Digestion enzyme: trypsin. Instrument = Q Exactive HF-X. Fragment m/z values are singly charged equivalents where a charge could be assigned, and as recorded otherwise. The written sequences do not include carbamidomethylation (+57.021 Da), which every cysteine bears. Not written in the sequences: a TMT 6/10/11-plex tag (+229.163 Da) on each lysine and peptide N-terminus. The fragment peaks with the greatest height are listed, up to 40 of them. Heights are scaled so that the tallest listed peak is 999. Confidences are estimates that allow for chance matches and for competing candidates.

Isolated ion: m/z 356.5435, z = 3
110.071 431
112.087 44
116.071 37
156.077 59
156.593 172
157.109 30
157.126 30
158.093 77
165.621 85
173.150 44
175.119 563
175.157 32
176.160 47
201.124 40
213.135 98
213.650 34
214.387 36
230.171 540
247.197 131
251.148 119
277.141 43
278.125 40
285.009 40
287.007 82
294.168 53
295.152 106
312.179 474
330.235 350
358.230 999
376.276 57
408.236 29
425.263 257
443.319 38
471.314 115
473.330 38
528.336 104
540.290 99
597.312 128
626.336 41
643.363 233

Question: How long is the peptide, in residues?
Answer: The peptide is 7 residues long.

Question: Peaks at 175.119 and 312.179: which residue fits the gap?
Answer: The spacing of 137.060 matches histidine (H), whose residue mass is 137.059.

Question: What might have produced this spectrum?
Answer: QLGDLHR
Confidence: 99%

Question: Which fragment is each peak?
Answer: {"Imm-H": 110.071, "Imm-R-NH3": 112.087, "y2 2+": 156.593, "y1-H2O": 157.109, "y1-NH3": 158.093, "y1": 175.119, "y3 2+": 213.135, "whole tag": 230.171, "y2-H2O": 294.168, "y2-NH3": 295.152, "y2": 312.179, "a1": 330.235, "b1": 358.230, "y3-NH3": 408.236, "y3": 425.263, "a2": 443.319, "b2": 471.314, "b3": 528.336, "y4": 540.290, "y5": 597.312, "b4-NH3": 626.336, "b4": 643.363}